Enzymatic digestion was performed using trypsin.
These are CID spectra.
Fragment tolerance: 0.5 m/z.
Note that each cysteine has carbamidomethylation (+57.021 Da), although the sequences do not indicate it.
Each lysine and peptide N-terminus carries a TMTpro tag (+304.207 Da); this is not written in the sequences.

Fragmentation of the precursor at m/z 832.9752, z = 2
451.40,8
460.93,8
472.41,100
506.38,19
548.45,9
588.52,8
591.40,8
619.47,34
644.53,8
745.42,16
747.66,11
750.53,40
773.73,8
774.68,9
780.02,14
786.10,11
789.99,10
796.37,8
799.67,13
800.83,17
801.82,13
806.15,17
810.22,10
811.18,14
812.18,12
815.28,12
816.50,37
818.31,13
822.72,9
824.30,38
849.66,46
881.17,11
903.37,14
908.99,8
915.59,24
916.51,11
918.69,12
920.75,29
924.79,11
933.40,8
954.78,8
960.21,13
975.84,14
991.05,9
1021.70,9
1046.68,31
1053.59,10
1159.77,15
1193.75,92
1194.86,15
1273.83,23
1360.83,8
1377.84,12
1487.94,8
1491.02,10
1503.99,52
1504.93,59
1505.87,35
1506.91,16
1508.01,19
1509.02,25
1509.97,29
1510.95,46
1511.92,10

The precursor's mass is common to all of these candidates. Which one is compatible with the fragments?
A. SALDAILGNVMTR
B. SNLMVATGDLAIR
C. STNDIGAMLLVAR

Answer: B
Matched b and y ions: 6 for A, 17 for B and 4 for C.

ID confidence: 99%
Peak labels:
- 472.41: y_4+
- 644.53: y_6+
- 745.42: y_7+
- 816.50: y_8+
- 915.59: y_9+
- 1046.68: y_10+
- 1159.77: y_11+
- 1273.83: y_12+
- 506.38: b_2+
- 619.47: b_3+
- 750.53: b_4+
- 849.66: b_5+
- 920.75: b_6+
- 1021.70: b_7+
- 1193.75: b_9+
- 1377.84: b_11+
- 1491.02: b_12+
- 1360.83: b_11-NH3+
- 591.40: a_3+
- 824.30: p-H2O++
- 916.51: y_9+ isotope
- 1194.86: b_9+ isotope